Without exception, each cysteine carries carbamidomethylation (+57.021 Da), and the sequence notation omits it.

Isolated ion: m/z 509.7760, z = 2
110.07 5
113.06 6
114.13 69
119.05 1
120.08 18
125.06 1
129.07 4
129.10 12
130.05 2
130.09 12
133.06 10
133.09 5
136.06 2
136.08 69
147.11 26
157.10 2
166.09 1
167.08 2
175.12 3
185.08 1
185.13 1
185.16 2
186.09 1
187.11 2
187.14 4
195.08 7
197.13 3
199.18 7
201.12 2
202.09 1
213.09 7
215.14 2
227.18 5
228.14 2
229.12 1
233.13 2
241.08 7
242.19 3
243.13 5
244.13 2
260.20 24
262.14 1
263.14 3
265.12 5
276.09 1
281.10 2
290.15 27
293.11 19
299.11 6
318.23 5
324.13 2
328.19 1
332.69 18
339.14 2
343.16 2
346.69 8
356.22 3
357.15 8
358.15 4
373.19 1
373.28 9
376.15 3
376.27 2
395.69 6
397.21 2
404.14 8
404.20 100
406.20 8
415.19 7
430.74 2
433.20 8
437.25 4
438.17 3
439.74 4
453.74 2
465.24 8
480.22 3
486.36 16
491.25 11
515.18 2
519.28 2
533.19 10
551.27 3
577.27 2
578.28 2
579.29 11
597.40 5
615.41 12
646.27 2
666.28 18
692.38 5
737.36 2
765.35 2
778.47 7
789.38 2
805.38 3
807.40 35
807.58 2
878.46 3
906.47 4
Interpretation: (pyro)-QEYELIIK (confidence 99%)
PTMs: cyclisation to pyroglutamate on the N-terminus | Molecular formula: C48H75N9O15 | Monoisotopic mass: 1017.5383 Da | Precursor error: -0.8 ppm | Cleavages seen: 6 of 7 | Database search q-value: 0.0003 | Protein match: Keratin, type I cytoskeletal 23 (KRT23, Q9C075) | Residues: 246-253 | Measured neutral mass: 1017.537 Da | Stretches of unproven order: Q1-E2
Peak assignments:
147.11	y1
260.20	y2
373.28	y3
486.36	y4
615.41	y5
778.47	y6
241.08	b2
404.14	b3
533.19	b4
646.27	b5
129.10	y1-18
130.09	y1-17
242.19	y2-18
597.40	y5-18
515.18	b4-18
213.09	a2
376.15	a3
356.22	internal ELI
406.20	internal YEL
519.28	internal YELI
136.08	immonium Y

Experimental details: Source organism: Homo sapiens. Kidney biopsies from children and adults with idiopathic nephrotic syndrome, classified as minimal change disease or focal segmental glomerulosclerosis across three age groups, were laser-microdissected into glomeruli and tubulointerstitium and analysed by label-free proteomics. The aim was to find proteomic patterns related to histological pattern and age. The sample: material: laser-microdissected kidney biopsy tissue (FFPE); clinical group: idiopathic nephrotic syndrome. The proteins underwent trypsin digestion. Precursors were fragmented using HCD; instrument: Orbitrap Exploris 480.